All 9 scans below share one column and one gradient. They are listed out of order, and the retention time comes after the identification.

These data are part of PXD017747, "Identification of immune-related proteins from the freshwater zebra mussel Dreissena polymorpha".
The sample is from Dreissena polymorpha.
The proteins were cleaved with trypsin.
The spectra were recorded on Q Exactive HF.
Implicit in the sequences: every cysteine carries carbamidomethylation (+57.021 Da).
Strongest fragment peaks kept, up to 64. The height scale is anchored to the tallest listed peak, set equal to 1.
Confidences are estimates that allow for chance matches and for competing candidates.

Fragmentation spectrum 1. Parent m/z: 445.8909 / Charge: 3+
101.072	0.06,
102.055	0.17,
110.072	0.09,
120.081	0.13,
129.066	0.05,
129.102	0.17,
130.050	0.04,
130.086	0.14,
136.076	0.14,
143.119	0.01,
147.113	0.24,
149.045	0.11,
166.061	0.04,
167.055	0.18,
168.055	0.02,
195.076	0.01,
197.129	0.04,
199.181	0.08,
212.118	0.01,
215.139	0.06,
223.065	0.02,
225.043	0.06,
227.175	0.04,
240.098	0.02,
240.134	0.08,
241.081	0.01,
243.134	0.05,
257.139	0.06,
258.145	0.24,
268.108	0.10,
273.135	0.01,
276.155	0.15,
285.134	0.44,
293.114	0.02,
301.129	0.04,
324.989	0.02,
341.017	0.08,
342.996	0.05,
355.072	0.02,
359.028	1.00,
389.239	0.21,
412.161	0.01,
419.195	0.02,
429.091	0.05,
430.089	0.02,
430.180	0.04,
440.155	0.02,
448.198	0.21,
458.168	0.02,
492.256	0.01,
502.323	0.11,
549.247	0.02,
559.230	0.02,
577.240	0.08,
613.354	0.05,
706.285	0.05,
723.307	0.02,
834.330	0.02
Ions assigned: y1 at 147.11, y2 at 276.16, y3 at 389.24, y4 at 502.32, b2 at 285.13, b3 at 448.20, b4 at 577.24, b5 at 706.29, y1-H2O at 129.10, y1-NH3 at 130.09, y2-H2O at 258.15, y5-NH3 at 613.35, b4-H2O at 559.23, a2 at 257.14, a4 at 549.25, int(LL-CO) at 199.18, int(LE-CO) at 215.14, int(LL) at 227.18, int(LE) at 243.13, int(HY-CO) at 273.14, int(YE) at 293.11, int(HY) at 301.13, imm(Q) at 101.07, imm(E) at 102.06, imm(H) at 110.07, imm(F) at 120.08, imm(Y) at 136.08
Proposed sequence: FHYEEQLLEK
Confidence: 99%
tR = 46.6 min

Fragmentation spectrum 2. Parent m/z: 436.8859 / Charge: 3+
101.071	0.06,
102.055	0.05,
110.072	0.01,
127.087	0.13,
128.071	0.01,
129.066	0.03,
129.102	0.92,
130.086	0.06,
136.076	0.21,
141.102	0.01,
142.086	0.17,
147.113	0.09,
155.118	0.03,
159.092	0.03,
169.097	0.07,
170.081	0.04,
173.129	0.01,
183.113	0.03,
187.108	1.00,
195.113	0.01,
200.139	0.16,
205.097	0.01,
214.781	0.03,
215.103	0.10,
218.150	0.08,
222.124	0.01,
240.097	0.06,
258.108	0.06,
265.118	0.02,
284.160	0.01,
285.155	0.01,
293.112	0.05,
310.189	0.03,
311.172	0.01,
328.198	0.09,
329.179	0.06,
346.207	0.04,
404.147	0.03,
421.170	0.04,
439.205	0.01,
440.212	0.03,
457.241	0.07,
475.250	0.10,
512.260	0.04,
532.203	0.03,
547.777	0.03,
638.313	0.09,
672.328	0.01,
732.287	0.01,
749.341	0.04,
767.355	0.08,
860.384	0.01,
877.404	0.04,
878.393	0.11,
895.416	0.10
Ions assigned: y1 at 147.11, y2 at 218.15, y3 at 346.21, y4 at 475.25, y5 at 638.31, y6 at 767.36, y7 at 895.42, y8^2 at 512.26, y9^2 at 547.78, b2 at 215.10, y1-H2O at 129.10, y1-NH3 at 130.09, y2-H2O at 200.14, y3-H2O at 328.20, y3-NH3 at 329.18, y4-H2O at 457.24, y6-H2O at 749.34, y7-H2O at 877.40, y7-NH3 at 878.39, y7-H2O^2 at 439.21, a2 at 187.11, int(QE-H2O) at 240.10, int(QE) at 258.11, int(EY-CO) at 265.12, int(EY) at 293.11, int(QEY) at 421.17, imm(Q) at 101.07, imm(E) at 102.06, imm(Y) at 136.08
Proposed sequence: DVAKQEYEQAK
Confidence: 99%
tR = 19.4 min

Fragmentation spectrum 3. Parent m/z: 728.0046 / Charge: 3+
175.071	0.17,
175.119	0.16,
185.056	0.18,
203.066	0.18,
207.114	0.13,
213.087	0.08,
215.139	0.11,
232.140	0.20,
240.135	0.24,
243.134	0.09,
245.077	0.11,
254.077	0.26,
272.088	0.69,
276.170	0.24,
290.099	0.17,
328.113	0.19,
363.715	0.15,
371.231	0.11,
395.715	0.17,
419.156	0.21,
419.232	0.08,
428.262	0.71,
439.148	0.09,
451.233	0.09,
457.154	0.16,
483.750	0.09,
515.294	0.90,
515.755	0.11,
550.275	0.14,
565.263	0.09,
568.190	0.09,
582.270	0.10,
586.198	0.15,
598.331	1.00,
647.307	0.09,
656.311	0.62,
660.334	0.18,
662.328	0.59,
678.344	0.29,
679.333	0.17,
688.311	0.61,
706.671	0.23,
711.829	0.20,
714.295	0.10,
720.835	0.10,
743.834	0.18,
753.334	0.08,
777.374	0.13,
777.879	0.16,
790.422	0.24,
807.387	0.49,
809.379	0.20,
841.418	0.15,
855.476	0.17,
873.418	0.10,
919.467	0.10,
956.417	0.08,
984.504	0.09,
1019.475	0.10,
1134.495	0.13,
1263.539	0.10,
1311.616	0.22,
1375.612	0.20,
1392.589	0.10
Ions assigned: y1 at 175.12, y2 at 232.14, y4 at 428.26, y5 at 515.29, y6 at 662.33, y7 at 790.42, y7^2 at 395.72, y8 at 919.47, y10^2 at 582.27, y12 at 1375.61, y12^2 at 688.31, y14^2 at 809.38, y15^2 at 873.42, b2 at 203.07, b3 at 290.10, b5 at 565.26, b6 at 678.34, b7 at 807.39, b9 at 1019.48, b10 at 1134.50, b11 at 1263.54, b12 at 1392.59, y6-CH4SO at 598.33, y7-CH4SO^2 at 363.72, y8-H2O^2 at 451.23, y9-CH4SO at 984.50, y9-H2O^2 at 515.76, y10-CH4SO^2 at 550.28, y12-CH4SO at 1311.62, y12-CH4SO^2 at 656.31, y13-H2O^2 at 743.83, y14-CH4SO^2 at 777.37, y15-CH4SO^2 at 841.42, b2-H2O at 185.06, b3-H2O at 272.09, b4-H2O at 419.16, b6-H2O at 660.33, a2 at 175.07, prec-CH4SO^3 at 706.67, int(PD) at 213.09, int(LE-CO) at 215.14, int(LE) at 243.13, int(DE) at 245.08, int(FK) at 276.17, int(PDD) at 328.11, int(KLE) at 371.23, int(EPDD) at 457.15, int(PDDEE) at 586.20, int(PDDEEK) at 714.30, y14-CH4SO^2 isotope at 777.88
Proposed sequence: DSSFKLEPDDEEKM(ox)SPVGR
Confidence: 99%
tR = 44.3 min

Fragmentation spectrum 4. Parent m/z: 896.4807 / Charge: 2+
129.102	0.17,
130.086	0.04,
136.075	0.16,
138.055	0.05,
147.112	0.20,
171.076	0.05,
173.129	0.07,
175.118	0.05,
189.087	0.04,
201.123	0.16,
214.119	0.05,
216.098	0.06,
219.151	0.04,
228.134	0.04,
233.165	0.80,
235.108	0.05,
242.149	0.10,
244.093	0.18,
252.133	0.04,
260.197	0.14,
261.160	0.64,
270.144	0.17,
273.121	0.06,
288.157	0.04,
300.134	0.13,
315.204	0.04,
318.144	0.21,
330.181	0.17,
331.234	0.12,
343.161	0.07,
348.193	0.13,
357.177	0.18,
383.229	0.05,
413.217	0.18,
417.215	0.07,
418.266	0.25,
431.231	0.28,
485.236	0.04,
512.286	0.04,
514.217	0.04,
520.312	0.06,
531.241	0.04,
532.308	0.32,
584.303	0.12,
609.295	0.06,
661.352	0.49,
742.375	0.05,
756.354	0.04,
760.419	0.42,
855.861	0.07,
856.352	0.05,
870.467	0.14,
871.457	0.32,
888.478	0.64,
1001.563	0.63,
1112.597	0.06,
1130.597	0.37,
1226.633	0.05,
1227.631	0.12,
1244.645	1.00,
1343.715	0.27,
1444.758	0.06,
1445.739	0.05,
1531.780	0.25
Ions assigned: y1 at 147.11, y2 at 260.20, y3 at 331.23, y4 at 418.27, y5 at 532.31, y6 at 661.35, y7 at 760.42, y8 at 888.48, y9 at 1001.56, y10 at 1130.60, y11 at 1244.65, y12 at 1343.72, y13 at 1444.76, b2 at 261.16, b3 at 348.19, y1-H2O at 129.10, y1-NH3 at 130.09, y8-H2O at 870.47, y8-NH3 at 871.46, y10-H2O at 1112.60, y11-H2O at 1226.63, y11-NH3 at 1227.63, b3-H2O at 330.18, b4-H2O at 431.23, a2 at 233.17, int(ST-H2O) at 171.08, int(TV-CO) at 173.13, int(ST) at 189.09, int(TV) at 201.12, int(VN) at 214.12, int(NE-CO) at 216.10, int(QV) at 228.13, int(FS) at 235.11, int(IQ) at 242.15, int(NE) at 244.09, int(STV-H2O) at 270.14, int(NSA) at 273.12, int(STV) at 288.16, int(VNE) at 343.16, int(NEI) at 357.18, int(NEIQ) at 485.24
Proposed sequence: LFSTVNEIQVENSALK
Confidence: 99%
tR = 68.8 min

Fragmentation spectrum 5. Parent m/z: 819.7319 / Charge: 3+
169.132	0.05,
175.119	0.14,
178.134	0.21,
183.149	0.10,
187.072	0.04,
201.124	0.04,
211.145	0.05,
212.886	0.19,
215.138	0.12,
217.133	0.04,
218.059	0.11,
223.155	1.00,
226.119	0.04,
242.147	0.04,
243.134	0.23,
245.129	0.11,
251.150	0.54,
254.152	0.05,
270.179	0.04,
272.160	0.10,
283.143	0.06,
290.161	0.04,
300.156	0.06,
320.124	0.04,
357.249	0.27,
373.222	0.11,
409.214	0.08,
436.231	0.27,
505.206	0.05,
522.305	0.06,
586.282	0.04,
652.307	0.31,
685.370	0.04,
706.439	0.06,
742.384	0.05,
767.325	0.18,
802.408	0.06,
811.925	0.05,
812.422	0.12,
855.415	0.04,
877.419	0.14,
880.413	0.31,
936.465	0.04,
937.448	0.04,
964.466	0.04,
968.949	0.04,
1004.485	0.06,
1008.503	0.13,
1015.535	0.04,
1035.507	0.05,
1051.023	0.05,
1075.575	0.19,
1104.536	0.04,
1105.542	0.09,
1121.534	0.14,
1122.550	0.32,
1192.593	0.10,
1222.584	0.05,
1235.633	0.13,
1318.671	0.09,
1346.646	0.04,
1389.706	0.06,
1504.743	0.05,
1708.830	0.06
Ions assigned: y1 at 175.12, y3 at 436.23, y5 at 652.31, y6 at 767.33, y7 at 880.41, y8 at 1008.50, y9 at 1122.55, y10 at 1235.63, b2 at 251.15, b4 at 409.21, b5 at 522.31, b6 at 685.37, b7 at 742.38, b9 at 1004.49, y9-H2O at 1104.54, y9-NH3 at 1105.54, y11-CH4SO at 1318.67, y12-CH4SO at 1389.71, y13-CH4SO at 1504.74, y15-CH4SO at 1708.83, a2 at 223.16, int(DA) at 187.07, int(IS) at 201.12, int(ISA-H2O) at 254.15, int(ISA) at 272.16, int(GFD) at 320.12
Proposed sequence: HISALYGFDAM(ox)INKLDTDFNR
Confidence: 99%
tR = 74.2 min

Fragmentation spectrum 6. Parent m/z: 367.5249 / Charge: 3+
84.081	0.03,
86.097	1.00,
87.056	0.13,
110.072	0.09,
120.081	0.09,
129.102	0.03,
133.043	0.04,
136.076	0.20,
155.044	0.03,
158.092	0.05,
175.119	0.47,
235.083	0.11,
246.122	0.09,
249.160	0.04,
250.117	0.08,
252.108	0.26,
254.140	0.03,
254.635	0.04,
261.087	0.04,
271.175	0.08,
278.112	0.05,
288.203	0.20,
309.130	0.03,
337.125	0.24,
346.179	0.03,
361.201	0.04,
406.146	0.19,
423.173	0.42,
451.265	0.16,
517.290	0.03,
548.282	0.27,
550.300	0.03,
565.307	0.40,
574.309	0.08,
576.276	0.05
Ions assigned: y1 at 175.12, y2 at 288.20, y3 at 451.27, y4 at 565.31, b2 at 252.11, b4 at 423.17, y1-NH3 at 158.09, y2-NH3 at 271.18, y4-NH3 at 548.28, b2-NH3 at 235.08, b4-NH3 at 406.15, a1 at 87.06, int(NY-CO) at 250.12, int(NY) at 278.11, int(HNG) at 309.13, imm(L/I) at 86.10, imm(H) at 110.07, imm(Y) at 136.08
Proposed sequence: NHNGINYLR
Confidence: 99%
tR = 27.6 min

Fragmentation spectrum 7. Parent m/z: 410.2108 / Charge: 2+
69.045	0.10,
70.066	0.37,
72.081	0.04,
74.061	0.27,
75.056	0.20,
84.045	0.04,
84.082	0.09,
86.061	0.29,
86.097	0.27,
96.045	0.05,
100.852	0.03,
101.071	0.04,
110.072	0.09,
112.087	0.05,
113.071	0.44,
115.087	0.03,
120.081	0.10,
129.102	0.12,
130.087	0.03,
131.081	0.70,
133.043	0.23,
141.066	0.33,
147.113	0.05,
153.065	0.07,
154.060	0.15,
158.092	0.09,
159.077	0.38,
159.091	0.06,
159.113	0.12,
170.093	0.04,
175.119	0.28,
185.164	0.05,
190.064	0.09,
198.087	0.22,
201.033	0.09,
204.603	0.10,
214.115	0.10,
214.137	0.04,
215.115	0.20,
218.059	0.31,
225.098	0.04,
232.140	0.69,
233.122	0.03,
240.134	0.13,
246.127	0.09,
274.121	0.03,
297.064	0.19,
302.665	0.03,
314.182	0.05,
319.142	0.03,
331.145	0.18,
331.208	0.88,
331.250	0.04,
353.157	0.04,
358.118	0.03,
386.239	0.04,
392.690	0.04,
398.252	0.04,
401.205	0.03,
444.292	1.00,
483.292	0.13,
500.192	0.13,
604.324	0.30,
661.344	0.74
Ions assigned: y1 at 175.12, y2 at 232.14, y3 at 331.21, y4 at 444.29, y5 at 604.32, y5^2 at 302.67, y6 at 661.34, b2 at 159.08, y1-NH3 at 158.09, y2-NH3 at 215.12, y3-NH3 at 314.18, y4-NH3^2 at 214.14, b2-H2O at 141.07, b3-H2O at 198.09, b4-H2O at 358.12, a2 at 131.08, prec-H2O^2 at 401.21, int(GC-CO) at 190.06, int(GC) at 218.06, int(CL-CO) at 246.13, int(CL) at 274.12, int(GCL) at 331.15, imm(V) at 72.08, imm(T) at 74.06, imm(L/I) at 86.10, imm(R-NH3) at 112.09, imm(C(cam)) at 133.04
Proposed sequence: GTGCLVGR
Confidence: 99%
tR = 24.4 min

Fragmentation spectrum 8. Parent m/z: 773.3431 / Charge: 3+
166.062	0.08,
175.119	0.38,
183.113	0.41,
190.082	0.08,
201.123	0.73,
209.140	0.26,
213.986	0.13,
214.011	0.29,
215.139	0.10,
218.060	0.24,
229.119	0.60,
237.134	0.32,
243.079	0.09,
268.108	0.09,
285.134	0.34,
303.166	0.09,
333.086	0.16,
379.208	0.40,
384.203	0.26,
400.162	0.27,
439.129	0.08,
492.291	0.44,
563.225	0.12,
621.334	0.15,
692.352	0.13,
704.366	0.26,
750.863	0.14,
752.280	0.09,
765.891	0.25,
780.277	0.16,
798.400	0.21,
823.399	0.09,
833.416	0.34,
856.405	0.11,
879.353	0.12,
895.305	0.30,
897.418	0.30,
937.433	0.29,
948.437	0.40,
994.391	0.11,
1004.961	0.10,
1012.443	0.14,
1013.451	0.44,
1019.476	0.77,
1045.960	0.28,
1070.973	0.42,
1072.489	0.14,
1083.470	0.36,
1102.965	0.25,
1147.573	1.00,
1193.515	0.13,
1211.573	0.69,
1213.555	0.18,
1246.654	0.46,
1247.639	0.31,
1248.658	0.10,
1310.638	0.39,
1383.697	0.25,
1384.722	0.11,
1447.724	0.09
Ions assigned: y1 at 175.12, y3 at 379.21, y4 at 492.29, y5 at 621.33, y7 at 897.42, y8 at 1012.44, y9 at 1083.47, y10 at 1211.57, y11 at 1310.64, y12 at 1447.72, y18^2 at 1102.97, b2 at 229.12, y7-CH4SO at 833.42, y8-CH4SO at 948.44, y9-CH4SO at 1019.48, y10-CH4SO at 1147.57, y12-CH4SO at 1383.70, y18-CH4SO^2 at 1070.97, a2 at 201.12, int(DGC) at 333.09, int(FHV) at 384.20, int(DFH) at 400.16, int(CYD) at 439.13, int(YDFH) at 563.23
Proposed sequence: IDGCYDFHVKADEM(ox)ELGFR
Confidence: 99%
tR = 61.9 min

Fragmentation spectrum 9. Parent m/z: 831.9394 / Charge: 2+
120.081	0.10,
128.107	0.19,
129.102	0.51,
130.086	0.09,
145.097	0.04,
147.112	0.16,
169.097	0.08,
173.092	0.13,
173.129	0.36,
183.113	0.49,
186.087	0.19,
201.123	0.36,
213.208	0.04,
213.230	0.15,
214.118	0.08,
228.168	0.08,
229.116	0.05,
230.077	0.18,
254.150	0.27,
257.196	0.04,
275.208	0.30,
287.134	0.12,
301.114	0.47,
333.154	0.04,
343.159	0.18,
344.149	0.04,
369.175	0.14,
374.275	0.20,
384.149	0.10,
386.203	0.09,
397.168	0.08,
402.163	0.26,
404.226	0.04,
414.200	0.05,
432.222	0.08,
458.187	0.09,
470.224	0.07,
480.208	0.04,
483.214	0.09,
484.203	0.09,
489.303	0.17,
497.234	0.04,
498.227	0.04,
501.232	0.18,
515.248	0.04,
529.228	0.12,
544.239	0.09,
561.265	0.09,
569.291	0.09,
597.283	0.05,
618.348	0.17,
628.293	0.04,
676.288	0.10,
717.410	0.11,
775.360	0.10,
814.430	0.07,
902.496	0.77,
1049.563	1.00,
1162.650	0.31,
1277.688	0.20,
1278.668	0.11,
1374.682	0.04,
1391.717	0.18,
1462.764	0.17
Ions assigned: y1 at 147.11, y2 at 275.21, y3 at 374.28, y4 at 489.30, y5 at 618.35, y6 at 717.41, y8 at 902.50, y9 at 1049.56, y10 at 1162.65, y11 at 1277.69, y12 at 1391.72, y13 at 1462.76, b2 at 201.12, b4 at 386.20, b5 at 501.23, y1-H2O at 129.10, y1-NH3 at 130.09, y2-H2O at 257.20, y7-NH3 at 814.43, y12-NH3 at 1374.68, b2-H2O at 183.11, b3-H2O at 254.15, b4-NH3 at 369.18, b5-H2O at 483.21, b5-NH3 at 484.20, b6-NH3 at 597.28, a2 at 173.13, int(TA-CO) at 145.10, int(TA) at 173.09, int(AN) at 186.09, int(NV) at 214.12, int(DL) at 229.12, int(ND) at 230.08, int(TAN) at 287.13, int(AND) at 301.11, int(FAN) at 333.15, int(NDL) at 343.16, int(TAND) at 402.16, int(ANDL) at 414.20, int(FANV) at 432.22, int(NVED) at 458.19, imm(F) at 120.08
Proposed sequence: VTANDLFANVEDVKK
Confidence: 99%
tR = 62.6 min